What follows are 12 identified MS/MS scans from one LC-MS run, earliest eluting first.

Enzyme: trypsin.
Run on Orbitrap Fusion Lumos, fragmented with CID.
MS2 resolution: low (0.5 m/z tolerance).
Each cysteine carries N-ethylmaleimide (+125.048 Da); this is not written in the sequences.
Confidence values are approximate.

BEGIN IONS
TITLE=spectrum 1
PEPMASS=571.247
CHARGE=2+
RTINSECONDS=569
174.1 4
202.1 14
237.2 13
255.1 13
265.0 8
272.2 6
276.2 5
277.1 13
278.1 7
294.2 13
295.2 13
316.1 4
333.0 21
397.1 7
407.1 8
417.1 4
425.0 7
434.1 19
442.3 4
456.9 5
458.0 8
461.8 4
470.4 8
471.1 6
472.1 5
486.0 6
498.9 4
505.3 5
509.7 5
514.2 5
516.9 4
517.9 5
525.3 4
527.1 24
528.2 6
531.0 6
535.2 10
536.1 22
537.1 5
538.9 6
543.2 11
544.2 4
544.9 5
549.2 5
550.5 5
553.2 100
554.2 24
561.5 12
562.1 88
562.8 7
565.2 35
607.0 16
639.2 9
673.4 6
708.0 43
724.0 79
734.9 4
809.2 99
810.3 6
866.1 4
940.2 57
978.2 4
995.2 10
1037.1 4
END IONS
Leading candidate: NSMTTAEMEK (confidence 99%)
Mods: none; Monoisotopic mass: 1140.4791 Da; Precursor neutral mass: 1140.479 Da
Marked peaks:
809.2  y7
562.1  parent-H2O^2
940.2  y8
708.0  y6
536.1  y4
333.0  b3
434.1  b4
607.0  y5
202.1  b2
535.2  b5
995.2  b9
407.1  y3
810.3  y7 M+1
514.2  y9^2
537.1  y4 M+1
276.2  y2
417.1  b4-NH3
866.1  b8
516.9  b5-H2O
978.2  b9-NH3

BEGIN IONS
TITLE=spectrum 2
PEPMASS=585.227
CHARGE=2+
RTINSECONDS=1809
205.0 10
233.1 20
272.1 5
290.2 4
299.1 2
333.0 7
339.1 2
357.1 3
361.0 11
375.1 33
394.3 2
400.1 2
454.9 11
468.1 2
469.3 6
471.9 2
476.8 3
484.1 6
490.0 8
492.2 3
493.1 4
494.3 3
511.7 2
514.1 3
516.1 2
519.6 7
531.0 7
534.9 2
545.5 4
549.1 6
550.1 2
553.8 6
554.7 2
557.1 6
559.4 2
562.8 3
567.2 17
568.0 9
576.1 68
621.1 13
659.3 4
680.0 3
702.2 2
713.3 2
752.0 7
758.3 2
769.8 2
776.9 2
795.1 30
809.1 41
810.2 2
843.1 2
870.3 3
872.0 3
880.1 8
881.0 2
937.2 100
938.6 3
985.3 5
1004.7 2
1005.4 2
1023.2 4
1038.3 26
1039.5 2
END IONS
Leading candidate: MTGAGMMDCK (confidence 99%)
Mods: only the fixed ones; Monoisotopic mass: 1168.4385 Da; Precursor neutral mass: 1168.439 Da
Marked peaks:
937.2  y8
576.1  parent-H2O^2
809.1  y6
375.1  y2
795.1  b8
1038.3  y9
233.1  b2
621.1  y4
361.0  b4
205.0  a2
490.0  y3
880.1  y7
531.0  b6-H2O
333.0  a4
519.6  y9^2
549.1  b6
272.1  b3-H2O
1023.2  b9
680.0  b7
357.1  y2-H2O
400.1  b5-H2O
550.1  b6 M+1
810.2  y6 M+1
881.0  y7 M+1

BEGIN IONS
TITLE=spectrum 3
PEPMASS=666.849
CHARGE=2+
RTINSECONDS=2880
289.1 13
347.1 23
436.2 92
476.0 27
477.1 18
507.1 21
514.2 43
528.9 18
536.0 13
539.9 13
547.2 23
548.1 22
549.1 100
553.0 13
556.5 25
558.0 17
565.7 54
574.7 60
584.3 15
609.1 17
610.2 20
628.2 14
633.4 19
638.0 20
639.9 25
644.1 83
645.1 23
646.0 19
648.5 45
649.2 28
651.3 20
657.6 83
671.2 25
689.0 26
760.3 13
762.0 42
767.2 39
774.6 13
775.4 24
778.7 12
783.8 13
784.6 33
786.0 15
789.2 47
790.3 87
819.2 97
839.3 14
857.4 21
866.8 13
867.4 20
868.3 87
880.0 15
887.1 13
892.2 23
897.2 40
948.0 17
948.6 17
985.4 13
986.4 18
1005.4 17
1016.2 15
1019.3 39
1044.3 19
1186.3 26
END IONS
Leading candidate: LAEAEGNVIFGGR (confidence 99%)
Mods: none; Monoisotopic mass: 1331.6834 Da; Precursor neutral mass: 1331.683 Da
Marked peaks:
549.1  y5
819.2  y8
436.2  y4
657.6  parent-H2O^2
574.7  y11^2
648.5  y6
514.2  b5
762.0  y7
897.2  b9
1019.3  y10
610.2  y12^2
1044.3  b10
289.1  y3

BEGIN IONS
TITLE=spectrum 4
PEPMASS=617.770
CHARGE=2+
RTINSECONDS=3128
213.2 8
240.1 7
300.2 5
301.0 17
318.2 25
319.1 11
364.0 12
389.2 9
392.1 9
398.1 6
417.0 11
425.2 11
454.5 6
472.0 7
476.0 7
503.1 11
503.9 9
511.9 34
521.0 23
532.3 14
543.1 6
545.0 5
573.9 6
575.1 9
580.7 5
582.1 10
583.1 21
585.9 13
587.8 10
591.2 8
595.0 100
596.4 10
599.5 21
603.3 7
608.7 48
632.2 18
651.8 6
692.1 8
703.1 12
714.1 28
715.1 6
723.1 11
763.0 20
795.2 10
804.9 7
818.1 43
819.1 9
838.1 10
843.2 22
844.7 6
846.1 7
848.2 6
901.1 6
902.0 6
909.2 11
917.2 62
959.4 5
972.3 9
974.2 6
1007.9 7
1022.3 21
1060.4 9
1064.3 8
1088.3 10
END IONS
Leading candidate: CYEMASHLR (confidence 99%)
Mods: only the fixed ones; Monoisotopic mass: 1233.5271 Da; Protein: Profilin-1 (Pfn1, P62962); Precursor neutral mass: 1233.525 Da
Marked peaks:
608.7  parent-H2O^2
511.9  y4
714.1  y6
521.0  b3
843.2  y7
583.1  y5
364.0  a2
723.1  b5
715.1  y6 M+1

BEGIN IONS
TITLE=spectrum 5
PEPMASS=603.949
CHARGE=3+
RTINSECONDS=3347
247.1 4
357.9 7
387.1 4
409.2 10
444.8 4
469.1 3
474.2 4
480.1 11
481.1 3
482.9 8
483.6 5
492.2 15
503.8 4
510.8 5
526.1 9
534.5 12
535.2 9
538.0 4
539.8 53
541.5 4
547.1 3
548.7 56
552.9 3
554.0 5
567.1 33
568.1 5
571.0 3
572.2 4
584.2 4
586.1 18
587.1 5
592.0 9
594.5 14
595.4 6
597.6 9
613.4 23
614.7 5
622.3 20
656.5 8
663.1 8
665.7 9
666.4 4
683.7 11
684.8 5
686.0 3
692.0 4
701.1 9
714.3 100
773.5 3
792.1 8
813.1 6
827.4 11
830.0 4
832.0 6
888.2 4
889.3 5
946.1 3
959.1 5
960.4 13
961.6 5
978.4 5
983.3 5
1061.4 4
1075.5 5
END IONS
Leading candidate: ADHANTMNQLFSAYAR (confidence 90%)
Mods: none; Monoisotopic mass: 1808.8264 Da; Precursor neutral mass: 1808.825 Da
Marked peaks:
714.3  y6
548.7  b10^2
539.8  b10-H2O^2
567.1  y5
613.4  b11-H2O^2
622.3  b11^2
492.2  b9^2 or b5-NH3
480.1  y4
827.4  y7
409.2  y3
665.7  b12^2
701.1  b13^2
535.2  y9^2
592.0  y10-H2O^2 or b6-H2O
983.3  b9
568.1  y5 M+1
481.1  y4 M+1

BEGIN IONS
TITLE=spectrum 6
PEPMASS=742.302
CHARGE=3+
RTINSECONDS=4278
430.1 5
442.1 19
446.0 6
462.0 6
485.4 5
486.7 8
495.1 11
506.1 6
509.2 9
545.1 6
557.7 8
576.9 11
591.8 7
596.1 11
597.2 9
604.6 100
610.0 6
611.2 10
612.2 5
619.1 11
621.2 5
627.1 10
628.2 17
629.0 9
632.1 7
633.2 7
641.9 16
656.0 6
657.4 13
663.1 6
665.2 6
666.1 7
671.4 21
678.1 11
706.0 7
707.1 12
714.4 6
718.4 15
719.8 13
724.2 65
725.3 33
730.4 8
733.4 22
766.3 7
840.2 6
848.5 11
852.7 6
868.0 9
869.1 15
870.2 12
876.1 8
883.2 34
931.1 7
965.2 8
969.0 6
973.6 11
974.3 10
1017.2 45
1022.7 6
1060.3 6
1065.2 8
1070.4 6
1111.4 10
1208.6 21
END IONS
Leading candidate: FQHNDCFPCPEQGCPK (confidence 90%)
Mods: only the fixed ones; Monoisotopic mass: 2223.8812 Da; Protein: Pancreatic lipase-related protein 2 (Pnliprp2, P17892); Precursor neutral mass: 2223.884 Da
Marked peaks:
604.6  y9^2
1017.2  b7
883.2  y7
1208.6  y9
442.1  y7^2
657.4  y5
678.1  y10^2
1111.4  y8
509.2  b7^2 or b4-H2O
557.7  b8^2

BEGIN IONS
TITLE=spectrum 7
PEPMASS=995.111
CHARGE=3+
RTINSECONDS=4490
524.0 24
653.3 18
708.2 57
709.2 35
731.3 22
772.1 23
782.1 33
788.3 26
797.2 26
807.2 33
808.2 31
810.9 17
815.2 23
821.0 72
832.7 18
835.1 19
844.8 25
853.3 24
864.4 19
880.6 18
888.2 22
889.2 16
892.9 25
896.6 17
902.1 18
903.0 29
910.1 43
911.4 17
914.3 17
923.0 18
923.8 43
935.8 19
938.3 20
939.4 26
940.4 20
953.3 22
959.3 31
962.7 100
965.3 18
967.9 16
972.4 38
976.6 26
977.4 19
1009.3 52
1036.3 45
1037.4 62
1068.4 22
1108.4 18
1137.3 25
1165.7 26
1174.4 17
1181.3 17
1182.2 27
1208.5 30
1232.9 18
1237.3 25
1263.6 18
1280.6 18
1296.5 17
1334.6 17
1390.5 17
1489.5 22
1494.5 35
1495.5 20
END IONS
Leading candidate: WEGDGNGHCPVLVGTQAQVQEEYEGR (confidence 90%)
Mods: only the fixed ones; Monoisotopic mass: 2982.3202 Da; Protein: Polymeric immunoglobulin receptor (Pigr, O70570); Precursor neutral mass: 2982.311 Da
Marked peaks:
1037.4  b19^2
1009.3  y8
910.1  y7
923.8  b17^2
1494.5  y13
782.1  y6
1208.5  y10
797.2  y14^2
1165.7  b21^2
1137.3  y9
524.0  y4
815.2  b15-H2O^2
1489.5  b13
888.2  b16^2
1495.5  y13 M+1
835.1  b8-H2O
832.7  y22^3
653.3  y5
1334.6  y24^2
1390.5  b12

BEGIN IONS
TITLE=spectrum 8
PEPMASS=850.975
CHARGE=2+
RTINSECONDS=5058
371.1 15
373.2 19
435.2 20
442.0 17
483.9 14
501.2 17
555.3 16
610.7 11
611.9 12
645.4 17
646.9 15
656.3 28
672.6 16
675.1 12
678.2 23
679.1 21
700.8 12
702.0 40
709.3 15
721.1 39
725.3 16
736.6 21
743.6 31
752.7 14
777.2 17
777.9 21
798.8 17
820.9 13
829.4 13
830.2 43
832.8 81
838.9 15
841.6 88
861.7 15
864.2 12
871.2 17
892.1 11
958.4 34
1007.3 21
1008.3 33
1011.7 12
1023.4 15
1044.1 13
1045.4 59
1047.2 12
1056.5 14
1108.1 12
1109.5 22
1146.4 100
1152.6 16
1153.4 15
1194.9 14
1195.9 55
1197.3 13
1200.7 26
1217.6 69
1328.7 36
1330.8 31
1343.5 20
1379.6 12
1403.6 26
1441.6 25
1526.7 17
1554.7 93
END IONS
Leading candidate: LDAALATSQSELQLIK (confidence 99%)
Mods: none; Monoisotopic mass: 1699.9356 Da; Precursor neutral mass: 1699.935 Da
Marked peaks:
1146.4  y10
1554.7  b15
841.6  parent-H2O^2
1217.6  y11
1045.4  y9
830.2  y7
1328.7  b13
958.4  y8
1330.8  y12
743.6  y6
656.3  b7
1441.6  b14
373.2  y3
871.2  b9
501.2  y4
725.3  b8-H2O or y6-H2O
555.3  b6
371.1  b4

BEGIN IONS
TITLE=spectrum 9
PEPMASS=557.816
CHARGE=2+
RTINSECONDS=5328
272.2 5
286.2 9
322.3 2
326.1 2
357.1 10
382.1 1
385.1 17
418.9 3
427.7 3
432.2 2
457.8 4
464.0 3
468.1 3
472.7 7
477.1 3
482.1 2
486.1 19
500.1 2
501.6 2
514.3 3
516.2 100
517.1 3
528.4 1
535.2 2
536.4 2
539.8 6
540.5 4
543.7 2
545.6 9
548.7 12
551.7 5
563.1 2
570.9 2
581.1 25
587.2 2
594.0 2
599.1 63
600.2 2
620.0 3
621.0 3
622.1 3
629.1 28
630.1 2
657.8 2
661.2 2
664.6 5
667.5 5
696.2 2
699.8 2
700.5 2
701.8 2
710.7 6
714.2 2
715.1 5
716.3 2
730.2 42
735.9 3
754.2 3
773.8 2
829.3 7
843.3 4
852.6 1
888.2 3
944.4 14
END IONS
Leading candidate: GIDVTLPFPR (confidence 99%)
Mods: none; Monoisotopic mass: 1113.6182 Da; Precursor neutral mass: 1113.617 Da
Marked peaks:
516.2  y4
599.1  b6
730.2  y6
629.1  y5
581.1  b6-H2O
486.1  b5
385.1  b4
944.4  y8
548.7  parent-H2O^2
357.1  a4
286.2  b3
472.7  y8^2
829.3  y7
843.3  b8
517.1  y4 M+1
468.1  b5-H2O
600.2  b6 M+1
630.1  y5 M+1

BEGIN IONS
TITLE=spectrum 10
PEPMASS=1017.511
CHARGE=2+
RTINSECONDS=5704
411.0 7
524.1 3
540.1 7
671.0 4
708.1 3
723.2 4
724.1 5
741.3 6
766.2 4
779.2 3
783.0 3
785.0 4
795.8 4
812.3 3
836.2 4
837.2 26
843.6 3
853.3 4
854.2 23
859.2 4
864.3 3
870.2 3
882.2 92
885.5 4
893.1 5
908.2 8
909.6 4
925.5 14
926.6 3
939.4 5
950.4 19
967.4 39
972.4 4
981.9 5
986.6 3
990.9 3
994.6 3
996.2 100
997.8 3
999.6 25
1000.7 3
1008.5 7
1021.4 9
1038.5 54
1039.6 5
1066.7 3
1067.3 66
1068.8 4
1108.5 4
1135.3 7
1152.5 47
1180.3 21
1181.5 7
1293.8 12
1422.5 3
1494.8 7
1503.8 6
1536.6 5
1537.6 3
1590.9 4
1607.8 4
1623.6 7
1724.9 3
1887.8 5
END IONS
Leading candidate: AIEIANELLANPNMETYK (confidence 99%)
Mods: none; Monoisotopic mass: 2033.0139 Da; Precursor neutral mass: 2033.007 Da
Marked peaks:
996.2  y8
882.2  y7
1067.3  y9
1038.5  b10
1152.5  b11
967.4  b9
837.2  b8-NH3
854.2  b8
1180.3  y10
950.4  b9-NH3
925.5  y16^2
1293.8  y11
1021.4  b10-NH3
1623.6  b15
1494.8  b14
540.1  y4
411.0  y3
1008.5  parent-H2O^2
1181.5  y10 M+1
741.3  b7
939.4  a9
1887.8  b17
981.9  y17^2
1039.6  b10 M+1
1536.6  y13
723.2  b7-H2O
836.2  b8-H2O
864.3  y7-H2O
1537.6  y13 M+1
1422.5  y12

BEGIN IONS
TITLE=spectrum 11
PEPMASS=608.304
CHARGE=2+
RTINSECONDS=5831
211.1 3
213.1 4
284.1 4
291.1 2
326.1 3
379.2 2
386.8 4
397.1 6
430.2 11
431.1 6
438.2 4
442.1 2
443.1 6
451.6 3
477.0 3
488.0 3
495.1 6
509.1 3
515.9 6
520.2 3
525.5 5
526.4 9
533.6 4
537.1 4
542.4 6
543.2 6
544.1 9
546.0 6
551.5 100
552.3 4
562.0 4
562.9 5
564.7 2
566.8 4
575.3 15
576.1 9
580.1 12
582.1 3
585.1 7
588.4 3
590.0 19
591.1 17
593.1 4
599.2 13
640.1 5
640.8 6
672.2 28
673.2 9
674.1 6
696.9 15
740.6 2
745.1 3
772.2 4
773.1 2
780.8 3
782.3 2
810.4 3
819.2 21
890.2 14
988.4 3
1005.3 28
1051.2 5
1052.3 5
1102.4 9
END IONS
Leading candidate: LPDAFSFFSGK (confidence 99%)
Mods: none; Monoisotopic mass: 1214.5972 Da; Precursor neutral mass: 1214.593 Da
Marked peaks:
551.5  y10^2
672.2  y6
1005.3  y9
819.2  y7
890.2  y8
599.2  parent-H2O^2
544.1  b5
1102.4  y10
673.2  y6 M+1
585.1  y5
397.1  b4
438.2  y4
326.1  b3
211.1  b2
291.1  y3

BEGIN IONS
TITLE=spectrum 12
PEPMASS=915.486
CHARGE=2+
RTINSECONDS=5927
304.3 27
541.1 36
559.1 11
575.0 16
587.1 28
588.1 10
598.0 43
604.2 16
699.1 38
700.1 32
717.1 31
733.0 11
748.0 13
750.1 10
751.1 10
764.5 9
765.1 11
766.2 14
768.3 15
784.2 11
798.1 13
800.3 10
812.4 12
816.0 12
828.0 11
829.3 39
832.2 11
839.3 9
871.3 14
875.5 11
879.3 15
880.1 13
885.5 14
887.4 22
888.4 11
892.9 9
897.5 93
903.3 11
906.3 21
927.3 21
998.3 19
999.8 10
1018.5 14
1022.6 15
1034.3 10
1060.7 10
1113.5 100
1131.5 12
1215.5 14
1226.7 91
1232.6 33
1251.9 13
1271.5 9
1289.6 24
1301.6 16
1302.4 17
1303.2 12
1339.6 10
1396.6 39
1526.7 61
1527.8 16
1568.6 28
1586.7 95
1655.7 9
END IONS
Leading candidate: GYNVGILDADITGPSIPK (confidence 99%)
Mods: none; Monoisotopic mass: 1828.9571 Da; Precursor neutral mass: 1828.957 Da
Marked peaks:
1113.5  y11
1586.7  b16
1226.7  y12
598.0  y6
1396.6  y14
699.1  y7
541.1  y5
1232.6  b12
717.1  b7
1568.6  b16-H2O
587.1  b6-NH3
1289.6  b13
906.3  parent-H2O^2
927.3  y9
998.3  y10
604.2  b6
1018.5  b10
1215.5  b12-NH3
1131.5  b11
812.4  y8
903.3  b9
832.2  b8
1339.6  y13
588.1  b6-NH3 M+1
1271.5  b13-H2O